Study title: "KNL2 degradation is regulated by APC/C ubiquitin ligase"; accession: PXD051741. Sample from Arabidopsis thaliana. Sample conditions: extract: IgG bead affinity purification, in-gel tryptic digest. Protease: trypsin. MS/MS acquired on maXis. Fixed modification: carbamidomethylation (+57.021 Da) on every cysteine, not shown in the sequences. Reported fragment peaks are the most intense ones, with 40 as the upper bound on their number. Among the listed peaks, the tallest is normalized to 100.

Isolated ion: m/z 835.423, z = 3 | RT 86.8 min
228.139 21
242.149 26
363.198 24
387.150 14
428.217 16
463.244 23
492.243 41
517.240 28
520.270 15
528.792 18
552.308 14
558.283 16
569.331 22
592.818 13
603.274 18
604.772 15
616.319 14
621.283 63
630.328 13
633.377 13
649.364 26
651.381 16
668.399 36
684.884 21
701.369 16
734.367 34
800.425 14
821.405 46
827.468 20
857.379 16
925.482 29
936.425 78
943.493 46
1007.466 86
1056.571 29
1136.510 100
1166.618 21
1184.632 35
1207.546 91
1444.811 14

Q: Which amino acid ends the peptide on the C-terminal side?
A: Arginine [R].

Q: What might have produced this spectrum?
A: QLVDIVGSMLQIAEADSLEESTR (near certain)

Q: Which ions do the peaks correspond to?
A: 363.198 [y3]; 492.243 [y4]; 621.283 [y5]; 734.367 [y6]; 821.405 [y7]; 936.425 [y8]; 1007.466 [y9]; 1136.510 [y10]; 1207.546 [y11]; 242.149 [b2]; 569.331 [b5]; 668.399 [b6]; 943.493 [b9]; 1056.571 [b10]; 1184.632 [b11]; 603.274 [y5-H2O]; 552.308 [b5-NH3]; 651.381 [b6-NH3]; 925.482 [b9-H2O]; 1166.618 [b11-H2O]; 387.150 [internal AEAD]

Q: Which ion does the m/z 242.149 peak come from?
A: That's b2 at m/z 242.149, in other words the first 2 residues (QL), charge 1+.

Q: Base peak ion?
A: m/z 1136.510 is labelled y10, which refers to the last 10 residues (EADSLEESTR), charge 1+.